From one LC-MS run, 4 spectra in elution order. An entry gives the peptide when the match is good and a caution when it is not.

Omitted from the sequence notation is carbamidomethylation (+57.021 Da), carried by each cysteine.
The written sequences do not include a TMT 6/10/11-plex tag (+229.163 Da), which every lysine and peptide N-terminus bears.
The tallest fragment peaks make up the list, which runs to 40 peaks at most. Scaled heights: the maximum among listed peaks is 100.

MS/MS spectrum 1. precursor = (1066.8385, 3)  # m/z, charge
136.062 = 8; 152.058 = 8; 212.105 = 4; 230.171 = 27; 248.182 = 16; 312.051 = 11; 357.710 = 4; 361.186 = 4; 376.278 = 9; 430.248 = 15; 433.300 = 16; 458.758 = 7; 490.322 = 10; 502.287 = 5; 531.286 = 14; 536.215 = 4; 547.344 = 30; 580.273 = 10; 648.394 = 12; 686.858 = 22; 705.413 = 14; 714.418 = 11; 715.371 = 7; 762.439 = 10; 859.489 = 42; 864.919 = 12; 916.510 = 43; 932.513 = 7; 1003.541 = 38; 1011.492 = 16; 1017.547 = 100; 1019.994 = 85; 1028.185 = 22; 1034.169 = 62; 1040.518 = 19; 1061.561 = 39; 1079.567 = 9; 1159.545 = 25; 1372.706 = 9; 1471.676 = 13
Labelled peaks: y1 376.278; y2 433.300; y3 490.322; y4 547.344; y5 648.394; y6 705.413; y7 762.439; y8 859.489; y8^2 430.248; y9 916.510; y9^2 458.758; y10 1003.541; y15 1372.706; y15^2 686.858; y16^2 715.371; b8 1159.545; b8^2 580.273; y26-H2O^2 1011.492; b5-H3PO4 714.418; b5-H3PO4^2 357.710; b7-H3PO4 932.513; b8-H3PO4 1061.561; b8-H3PO4^2 531.286; b19-H3PO4^2 864.919; internal PGG 212.105; cleaved tag 230.171
ID: ARTSS[+79.9663]FAEPGGGGGGGGGGPGGSASGPGGTGGGK
Estimated confidence: 0.40
Also possible: ARTS[+79.9663]SFAEPGGGGGGGGGGPGGSASGPGGTGGGK - 0.35; ART[+79.9663]SSFAEPGGGGGGGGGGPGGSASGPGGTGGGK - 0.15
Species: Homo sapiens

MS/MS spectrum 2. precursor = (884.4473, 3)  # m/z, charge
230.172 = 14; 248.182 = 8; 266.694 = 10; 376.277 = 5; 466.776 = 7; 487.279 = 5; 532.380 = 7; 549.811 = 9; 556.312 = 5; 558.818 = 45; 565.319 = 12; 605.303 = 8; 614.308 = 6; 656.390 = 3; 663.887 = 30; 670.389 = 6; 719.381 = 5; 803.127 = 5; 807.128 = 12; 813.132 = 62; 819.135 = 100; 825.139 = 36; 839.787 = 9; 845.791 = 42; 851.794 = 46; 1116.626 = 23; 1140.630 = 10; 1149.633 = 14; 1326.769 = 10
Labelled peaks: y1 376.277; y2 532.380; y2^2 266.694; y6^2 466.776; y8 1116.626; y8^2 558.818; y10 1326.769; y10^2 663.887; y8-H2O^2 549.811; b3-H3PO4 487.279; b7-H3PO4^2 614.308; b9-H3PO4^2 719.381; precursor-H3PO4^3 851.794; cleaved tag 230.172
ID: TSS[+79.9663]KESS[+79.9663]PIPSPTSDRK
Estimated confidence: 0.25
Also possible: TS[+79.9663]SKESS[+79.9663]PIPSPTSDRK - 0.20; T[+79.9663]SSKESS[+79.9663]PIPSPTSDRK - 0.15; TSSKES[+79.9663]S[+79.9663]PIPSPTSDRK - 0.15; none of these - 0.25

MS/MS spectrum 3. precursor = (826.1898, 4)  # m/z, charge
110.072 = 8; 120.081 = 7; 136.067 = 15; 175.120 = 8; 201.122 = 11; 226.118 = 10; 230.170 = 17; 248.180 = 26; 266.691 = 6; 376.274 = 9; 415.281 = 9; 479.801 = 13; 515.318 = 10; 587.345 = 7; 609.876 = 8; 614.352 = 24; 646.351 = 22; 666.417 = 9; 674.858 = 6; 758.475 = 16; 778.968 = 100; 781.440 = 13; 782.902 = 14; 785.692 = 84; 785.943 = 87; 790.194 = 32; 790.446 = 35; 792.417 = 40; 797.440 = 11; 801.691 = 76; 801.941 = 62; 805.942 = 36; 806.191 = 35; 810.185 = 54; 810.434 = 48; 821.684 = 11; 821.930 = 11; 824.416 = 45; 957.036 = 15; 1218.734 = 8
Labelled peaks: y1 175.120; y2^2 266.691; y4 758.475; y8 1218.734; y8^2 609.876; y9^2 666.417; y11^2 778.968; b3^2 415.281; b4^2 479.801; b5^2 515.318; b7^2 646.351; b8^2 674.858; b10^2 782.902; y15-H3PO4^2 957.036; b11-H3PO4^2 824.416; precursor-H3PO4^4 801.691; precursor-CH4SO^4 810.185; precursor-H2O^4 821.684; precursor-NH3^4 821.930; immonium F 120.081; cleaved tag 230.170; precursor-H3PO4^4+i 801.941; precursor-CH4SO^4+i 810.434
ID: KIEEAM[+15.9949]DGSET[+79.9663]PQLFTVLPEKR
Estimated confidence: 0.95
Elemental formula: C134[13C]12H241N31[15N]3O47PS; Precursor error: +0.5 ppm; Species: Homo sapiens; Order not shown by the fragments: K1-E3, M6-D7, S9-E10, P12-Q13, F15-L18, P19-E20

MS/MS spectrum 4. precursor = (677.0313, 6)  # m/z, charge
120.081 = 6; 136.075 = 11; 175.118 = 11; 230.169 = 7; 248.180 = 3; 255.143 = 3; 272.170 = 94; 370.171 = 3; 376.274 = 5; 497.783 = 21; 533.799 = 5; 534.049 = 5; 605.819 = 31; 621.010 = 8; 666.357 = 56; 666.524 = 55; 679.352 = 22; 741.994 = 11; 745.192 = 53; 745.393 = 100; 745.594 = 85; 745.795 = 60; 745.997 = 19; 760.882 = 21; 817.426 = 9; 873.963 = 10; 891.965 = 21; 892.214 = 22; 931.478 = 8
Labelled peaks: y1 175.118; y2 272.170; b4^2 497.783; b6^2 605.819; b7^2 679.352; b8^2 760.882; b9^2 817.426; b10^2 873.963; b11^2 931.478; y2-NH3 255.143; y3-NH3 370.171; precursor-CH4SO^6 666.357; immonium F 120.081; immonium Y 136.075; cleaved tag 230.169; precursor-CH4SO^6+i 666.524
ID: EKYDTDFYILDKYPLAVRPFYTM[+15.9949]PDPR
Estimated confidence: 0.90
Elemental formula: C182[13C]12H289N38[15N]3O51S; Precursor error: +3.1 ppm; Species: Homo sapiens; Order not shown by the fragments: E1-D4, T5-D6, K12-D25

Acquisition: The sample was sourced from Homo sapiens. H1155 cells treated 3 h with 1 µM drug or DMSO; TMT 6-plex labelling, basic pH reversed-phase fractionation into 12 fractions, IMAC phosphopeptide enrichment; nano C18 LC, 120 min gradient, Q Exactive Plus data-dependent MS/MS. Experimental condition: strain: NCI-H1155; material: cells; health: lung cancer cell line; dose: 1 µM; time: 3 h; extract: IMAC phosphopeptide enrichment; tmt channels: DMSO vehicle, foretinib, cabozantinib (duplicates each). The digest was prepared with trypsin.